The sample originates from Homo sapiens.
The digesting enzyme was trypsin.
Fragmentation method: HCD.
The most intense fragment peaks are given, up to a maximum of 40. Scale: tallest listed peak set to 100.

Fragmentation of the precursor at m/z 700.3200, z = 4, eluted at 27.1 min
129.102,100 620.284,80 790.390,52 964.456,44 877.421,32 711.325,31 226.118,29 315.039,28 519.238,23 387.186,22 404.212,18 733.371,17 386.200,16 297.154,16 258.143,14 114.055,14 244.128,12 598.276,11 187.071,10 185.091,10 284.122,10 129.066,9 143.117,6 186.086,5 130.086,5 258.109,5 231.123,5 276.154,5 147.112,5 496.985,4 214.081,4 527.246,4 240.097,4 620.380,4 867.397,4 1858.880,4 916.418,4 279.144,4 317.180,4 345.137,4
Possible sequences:
1. (carb)-AADKPADQGAEKHEGTGQSSGITDQEK [0.90]
Formula: C112H180N36O48
Calculated mass: 2797.2751 Da
Precursor error: -8.6 ppm
Matched intensity: 72%
Bond coverage: 10 of 26
Taxon: Homo sapiens
Measured neutral mass: 2797.251 Da
Labelled peaks: 129.102 is y(1)-H2O | 620.284 is y(5) | 790.390 is y(7) | 964.456 is y(9) | 877.421 is y(8) | 519.238 is y(4) | 387.186 is y(3)-NH3 | 404.212 is y(3) | 733.371 is y(6) | 386.200 is y(3)-H2O | 258.143 is y(2)-H2O | 244.128 is int. DK | 187.071 is int. AD | 284.122 is int. PAD | 129.066 is int. GA | 186.086 is b(2) | 130.086 is y(1)-NH3 | 258.109 is int. QE | 276.154 is y(2) | 147.112 is y(1) | 240.097 is int. QE-H2O | 345.137 is int. TDQ